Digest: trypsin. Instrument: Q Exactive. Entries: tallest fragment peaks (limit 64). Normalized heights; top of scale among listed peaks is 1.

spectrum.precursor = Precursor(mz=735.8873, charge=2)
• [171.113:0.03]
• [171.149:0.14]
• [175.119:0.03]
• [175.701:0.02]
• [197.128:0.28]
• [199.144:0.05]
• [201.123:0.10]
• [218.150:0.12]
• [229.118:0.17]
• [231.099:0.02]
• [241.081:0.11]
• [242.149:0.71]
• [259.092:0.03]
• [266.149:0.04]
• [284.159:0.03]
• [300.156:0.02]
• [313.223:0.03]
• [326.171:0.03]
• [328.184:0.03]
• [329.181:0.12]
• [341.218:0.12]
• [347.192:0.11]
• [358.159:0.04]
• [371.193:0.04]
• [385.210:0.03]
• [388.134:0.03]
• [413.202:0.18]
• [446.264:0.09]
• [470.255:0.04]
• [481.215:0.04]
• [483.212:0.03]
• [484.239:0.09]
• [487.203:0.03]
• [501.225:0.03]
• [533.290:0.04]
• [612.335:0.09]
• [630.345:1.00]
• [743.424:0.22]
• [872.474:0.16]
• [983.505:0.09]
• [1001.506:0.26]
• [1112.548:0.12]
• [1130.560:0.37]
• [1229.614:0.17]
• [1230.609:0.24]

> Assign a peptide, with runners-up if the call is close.
AAVVEEELPSVEAK
Posterior probability: 0.99

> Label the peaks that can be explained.
630.345 y6; 242.149 b3; 1130.560 y10; 1001.506 y9; 1230.609 y11 13C; 743.424 y7; 413.202 PSVE internal; 229.118 VE internal; 1229.614 y11; 872.474 y8; 171.149 VV-CO internal; 218.150 y2; 329.181 y3-H2O; 1112.548 y10-H2O; 341.218 b4; 347.192 y3; 241.081 EE-H2O internal; 201.123 y2-NH3; 983.505 y9-H2O; 484.239 PSVEA internal; 446.264 y4; 612.335 y6-H2O; 199.144 VV internal; 266.149 PSV-H2O internal; 533.290 y5; 470.255 b5; 358.159 VEE internal; 259.092 EE internal; 313.223 a4; 487.203 VEEE internal; 388.134 EEE internal; 171.113 AV internal; 284.159 PSV internal; 328.184 VVE internal; 231.099 EE-CO internal; 300.156 VEA internal